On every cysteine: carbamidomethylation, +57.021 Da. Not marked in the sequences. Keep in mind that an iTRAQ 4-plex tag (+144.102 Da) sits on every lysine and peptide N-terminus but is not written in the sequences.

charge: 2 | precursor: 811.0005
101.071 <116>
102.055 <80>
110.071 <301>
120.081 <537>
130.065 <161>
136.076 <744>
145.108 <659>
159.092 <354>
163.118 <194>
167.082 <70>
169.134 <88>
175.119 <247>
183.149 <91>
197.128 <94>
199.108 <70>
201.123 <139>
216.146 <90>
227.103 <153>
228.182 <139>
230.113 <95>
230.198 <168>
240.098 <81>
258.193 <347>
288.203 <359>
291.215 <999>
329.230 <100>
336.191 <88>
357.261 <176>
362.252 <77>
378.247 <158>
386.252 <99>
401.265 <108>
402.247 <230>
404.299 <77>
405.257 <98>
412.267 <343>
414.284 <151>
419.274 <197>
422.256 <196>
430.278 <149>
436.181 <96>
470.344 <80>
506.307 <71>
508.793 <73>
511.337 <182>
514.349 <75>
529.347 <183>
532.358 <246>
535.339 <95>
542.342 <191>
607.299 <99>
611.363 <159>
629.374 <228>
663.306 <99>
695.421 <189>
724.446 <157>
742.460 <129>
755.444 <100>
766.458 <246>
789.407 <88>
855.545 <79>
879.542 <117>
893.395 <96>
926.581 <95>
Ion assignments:
291.215 → y1
419.274 → y2
532.358 → y3
695.421 → y4
766.458 → y5
879.542 → y6
258.193 → b1
357.261 → b2
414.284 → b3
542.342 → b4
629.374 → b5
742.460 → b6
855.545 → b7
926.581 → b8
401.265 → y2-H2O
402.247 → y2-NH3
514.349 → y3-H2O
611.363 → b5-H2O
724.446 → b6-H2O
230.198 → a1
201.123 → int(SI)
101.071 → imm(Q)
136.076 → imm(Y)
145.108 → whole tag
Peptide candidates:
1) LVGQSIIAYLQK: near certain
Elemental formula: C70[13C]6H129N17[15N]2O19
Calculated mass: 1619.9854 Da
Error: +0.6 ppm
Explained intensity: 50%
Bonds covered: 11 of 11
Protein match: Coatomer subunit alpha (Copa, Q8CIE6)
Residues: 620-631
Taxon: Mus musculus
Precursor neutral mass: 1619.986 Da

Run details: The sample was prepared from Mus musculus. Experimental condition: material: sperm; itraq mix: Cmtm4 knockout and wild type. Protein digestion was performed with trypsin. The data come from Q Exactive.